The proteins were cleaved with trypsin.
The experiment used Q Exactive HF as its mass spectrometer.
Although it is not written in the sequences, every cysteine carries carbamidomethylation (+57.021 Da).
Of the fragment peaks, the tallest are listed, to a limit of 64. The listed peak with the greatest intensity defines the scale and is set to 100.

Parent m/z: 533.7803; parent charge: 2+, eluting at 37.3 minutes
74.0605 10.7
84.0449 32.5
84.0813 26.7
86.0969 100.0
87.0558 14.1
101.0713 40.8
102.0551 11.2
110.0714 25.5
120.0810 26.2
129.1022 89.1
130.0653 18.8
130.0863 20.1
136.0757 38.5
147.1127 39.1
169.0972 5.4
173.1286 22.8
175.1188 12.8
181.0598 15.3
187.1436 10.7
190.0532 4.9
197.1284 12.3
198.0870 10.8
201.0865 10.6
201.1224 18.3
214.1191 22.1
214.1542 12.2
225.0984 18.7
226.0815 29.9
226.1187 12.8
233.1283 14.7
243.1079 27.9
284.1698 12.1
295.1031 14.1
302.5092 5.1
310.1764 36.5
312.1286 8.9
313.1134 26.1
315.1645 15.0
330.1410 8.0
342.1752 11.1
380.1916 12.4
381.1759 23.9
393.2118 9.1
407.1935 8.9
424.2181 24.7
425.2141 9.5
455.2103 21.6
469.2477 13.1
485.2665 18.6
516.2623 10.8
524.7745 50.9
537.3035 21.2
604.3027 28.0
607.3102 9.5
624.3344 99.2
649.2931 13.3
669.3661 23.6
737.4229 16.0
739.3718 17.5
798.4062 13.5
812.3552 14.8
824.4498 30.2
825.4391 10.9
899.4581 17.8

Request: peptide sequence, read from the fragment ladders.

For the precursor at m/z 533.7803 in charge state 2+, the neutral mass is 1065.546 Da.

y series, read from the C-terminus, beginning at water plus a proton (19.018):
y1 147.1127: +128.0949 = K
y2 310.1764: +163.0637 = Y
y3 424.2181: +114.0417 = N
y4 537.3035: +113.0854 = L/I
y5 624.3344: +87.0309 = S
y6 737.4229: +113.0885 = L/I
y7 824.4498: +87.0269 = S
Subtracting the last y ion from MH+: 242.10 = possibly N + Q

b series, reading in from the N-terminus, initial value a proton (1.007):
b2 243.1079: +242.1006 = possibly N + Q
b3 330.1410: +87.0331 = S

Result: <gap 242.1006>SLSLNYK, incomplete where a mass is shown. Each L may be isoleucine.

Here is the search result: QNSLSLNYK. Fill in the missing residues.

QN accounts for the 242.1006 gap (calc. 242.102).
The peptide's calculated mass is 1065.545 Da.

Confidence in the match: 0.99
Fragment matches: 147.11 y1; 310.18 y2; 424.22 y3; 537.30 y4; 624.33 y5; 737.42 y6; 824.45 y7; 243.11 b2; 330.14 b3; 129.10 y1-H2O; 130.09 y1-NH3; 407.19 y3-NH3; 607.31 y5-NH3; 225.10 b2-H2O; 226.08 b2-NH3; 312.13 b3-H2O; 313.11 b3-NH3; 425.21 b4-H2O; 739.37 b7-H2O; 101.07 a1; 524.77 precursor-H2O^2; 173.13 internal SL-CO; 201.12 internal SL; 315.16 internal NSL; 84.04 Q-NH3 immonium; 84.08 K-NH3 immonium; 86.10 L/I immonium; 87.06 N immonium; 136.08 Y immonium
Probably co-isolated: VNQIGSVTESINAHK (3+), giving 214.12 b2; 284.17 y2; 342.18 b3; 469.25 y4; 669.37 y6; 798.41 y7; 899.46 y8